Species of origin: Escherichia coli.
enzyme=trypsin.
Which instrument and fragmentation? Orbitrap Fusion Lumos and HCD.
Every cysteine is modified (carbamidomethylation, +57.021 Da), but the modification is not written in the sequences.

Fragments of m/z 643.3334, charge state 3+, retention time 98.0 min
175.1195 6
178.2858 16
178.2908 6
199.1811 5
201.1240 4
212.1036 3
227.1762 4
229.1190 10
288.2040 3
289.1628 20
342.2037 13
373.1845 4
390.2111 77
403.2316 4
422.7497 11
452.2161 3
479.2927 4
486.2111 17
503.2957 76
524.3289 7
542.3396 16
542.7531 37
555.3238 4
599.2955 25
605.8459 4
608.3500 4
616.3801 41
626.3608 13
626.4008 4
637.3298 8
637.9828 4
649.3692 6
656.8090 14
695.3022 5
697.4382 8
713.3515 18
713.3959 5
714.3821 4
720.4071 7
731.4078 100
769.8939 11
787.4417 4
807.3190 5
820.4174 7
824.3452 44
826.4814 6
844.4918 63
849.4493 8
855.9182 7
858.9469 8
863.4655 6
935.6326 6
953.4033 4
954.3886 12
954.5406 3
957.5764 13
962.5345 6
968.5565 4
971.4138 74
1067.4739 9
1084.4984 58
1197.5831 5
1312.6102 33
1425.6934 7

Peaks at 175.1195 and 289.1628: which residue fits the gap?
The observed gap, 114.0433, agrees with the residue mass of asparagine (N), 114.0429.

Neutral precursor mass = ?
The expression (m/z − 1.00728) × 3 evaluates to 1926.978 Da.

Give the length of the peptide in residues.
Its length is 17 residues.

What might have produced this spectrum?
NPPAGEEEFLLDLLTNR [90%]; or PNPAGEEEFLLDLLTNR [10%]
Two adjacent residues could be the other way round.

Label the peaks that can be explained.
y6 731.4078
y3 390.2111
y4 503.2957
b9 971.4138
y7 844.4918
b10 1084.4984
b8 824.3452
y5 616.3801
b12 1312.6102
y2 289.1628
y8 957.5764
internal LLD 342.2037
b9-NH3 954.3886
y7^2 422.7497
internal LD 229.1190
b10-NH3 1067.4739
precursor-H2O^3 637.3298
y15^2 858.9469
b13 1425.6934
y7-H2O 826.4814
y1 175.1195
b8-NH3 807.3190
b7 695.3022
internal LL-CO 199.1811
b11 1197.5831
y6-H2O 713.3959
y8^2 479.2927
internal LL 227.1762
internal LD-CO 201.1240
y3-NH3 373.1845
b9-H2O 953.4033
y6-NH3 714.3821
b2 212.1036
internal PPAGE 452.2161

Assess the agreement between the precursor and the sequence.
The m/z calculates to 643.3302, so the error is +5.0 ppm.

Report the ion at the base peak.
It is y6 at m/z 731.4078: the last 6 residues (DLLTNR), charge 1+.

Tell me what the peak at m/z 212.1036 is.
The signal at m/z 212.1036 corresponds to b2, namely the first 2 residues (NP), charge 1+.